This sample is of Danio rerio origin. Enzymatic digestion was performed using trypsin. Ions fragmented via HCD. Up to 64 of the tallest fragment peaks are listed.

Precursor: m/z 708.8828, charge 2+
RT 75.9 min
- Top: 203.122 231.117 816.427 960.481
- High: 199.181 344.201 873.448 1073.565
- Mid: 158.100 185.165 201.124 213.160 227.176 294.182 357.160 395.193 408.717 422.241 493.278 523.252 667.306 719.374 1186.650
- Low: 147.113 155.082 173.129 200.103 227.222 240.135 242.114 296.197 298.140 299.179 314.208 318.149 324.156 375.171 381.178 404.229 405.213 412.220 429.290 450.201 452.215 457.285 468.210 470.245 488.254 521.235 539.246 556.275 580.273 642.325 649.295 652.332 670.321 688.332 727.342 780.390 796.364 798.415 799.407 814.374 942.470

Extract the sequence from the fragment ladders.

A neutral mass of 1415.751 Da follows from the precursor at m/z 708.8828 with charge 2+.

y series read C-terminus first; origin at water plus a proton (19.018):
y1 147.113: +128.095 = K
y2 294.182: +147.069 = F
y3 422.241: +128.059 = Q
y4 493.278: +71.037 = A
y6 719.374: +226.096 = a gap that could be E + P
y7 816.427: +97.053 = P
y8 873.448: +57.021 = G
y9 960.481: +87.033 = S
y10 1073.565: +113.084 = L/I
y11 1186.650: +113.085 = L/I
Going from the last y ion to the whole peptide (MH+): 230.11 = a gap that could be E + T, or M + V

Reading from the N-terminal end, the b series starts at a proton (1.007):
b2 231.117: +230.110 = a gap that could be E + T, or M + V
b3 344.201: +113.084 = L/I
b4 457.285: +113.084 = L/I

Together the steps give <gap 230.110>LLSGP<gap 226.096>AQFK, with each open stretch written as its mass. I and L are not distinguished.

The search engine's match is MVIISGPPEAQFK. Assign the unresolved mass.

230.110: MV, 230.109 by calculation
226.096: PE, 226.095 by calculation
The whole peptide comes to 1415.748 Da, against 1415.751 measured.

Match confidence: 99%
Fragment ions:
y1 147.113
int GP 155.082
int IS-CO 173.129
int VI-CO 185.165
int II-CO 199.181
int AQ 200.103
int IS 201.124
a2 203.122
int VI 213.160
int II 227.176
b2 231.117
int SGP 242.114
y2 294.182
int IIS-H2O 296.197
int PEA 298.140
int IIS 314.208
int PPE 324.156
b3 344.201
int GPPE 381.178
int PPEA 395.193
y3-H2O 404.229
y3-NH3 405.213
y7++ 408.717
y3 422.241
a4 429.290
b4 457.285
y4 493.278
int PPEAQ 523.252
int PPEAQF 670.321
y6 719.374
y7-H2O 798.415
y7-NH3 799.407
y7 816.427
y8 873.448
y9-H2O 942.470
y9 960.481
y10 1073.565
y11 1186.650